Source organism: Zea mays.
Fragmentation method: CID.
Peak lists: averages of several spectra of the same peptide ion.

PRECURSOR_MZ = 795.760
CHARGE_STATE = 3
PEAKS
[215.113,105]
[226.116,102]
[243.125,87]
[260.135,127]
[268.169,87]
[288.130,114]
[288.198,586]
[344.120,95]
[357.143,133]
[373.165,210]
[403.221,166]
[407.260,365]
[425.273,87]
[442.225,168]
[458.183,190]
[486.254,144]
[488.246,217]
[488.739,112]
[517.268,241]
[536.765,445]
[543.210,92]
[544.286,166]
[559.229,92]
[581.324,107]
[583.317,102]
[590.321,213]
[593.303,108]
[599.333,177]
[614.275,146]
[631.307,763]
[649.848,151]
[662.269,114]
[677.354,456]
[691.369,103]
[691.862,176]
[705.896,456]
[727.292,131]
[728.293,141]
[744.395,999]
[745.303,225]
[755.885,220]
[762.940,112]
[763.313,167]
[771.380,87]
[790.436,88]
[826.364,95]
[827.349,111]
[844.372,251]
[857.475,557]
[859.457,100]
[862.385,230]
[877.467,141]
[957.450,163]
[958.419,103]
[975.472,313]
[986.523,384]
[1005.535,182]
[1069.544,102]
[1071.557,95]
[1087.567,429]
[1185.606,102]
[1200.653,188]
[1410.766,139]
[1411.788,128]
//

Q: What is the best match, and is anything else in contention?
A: {"WTDSATTVLPILTELLNNDIR": "99%"}

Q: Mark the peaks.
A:
- y6+, 744.395
- y5+, 631.307
- y2+, 288.198
- y7+, 857.475
- y12++, 705.896
- y9+, 1087.567
- y8+, 986.523
- b9+, 975.472
- b8-H2O+, 844.372
- y4+, 517.268
- b8+, 862.385
- b7-H2O+, 745.303
- y10+, 1200.653
- b7+, 763.313
- y3+, 403.221
- y9++, 544.286
- b9-H2O+, 957.450
- y5-NH3+, 614.275
- y12+, 1410.766
- y12+ isotope, 1411.788
- a2+, 260.135
- b2+, 288.130
- b6+, 662.269
- y9-H2O+, 1069.544
- b11+, 1185.606
- int NND, 344.120
- b5-H2O+, 543.210
- int PILT, 425.273

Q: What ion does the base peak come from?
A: The peak at m/z 744.395 belongs to y6+, i.e. the last 6 residues (LNNDIR), charge 1+.

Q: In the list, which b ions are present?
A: b2, b6, b7, b8, b9 and b11.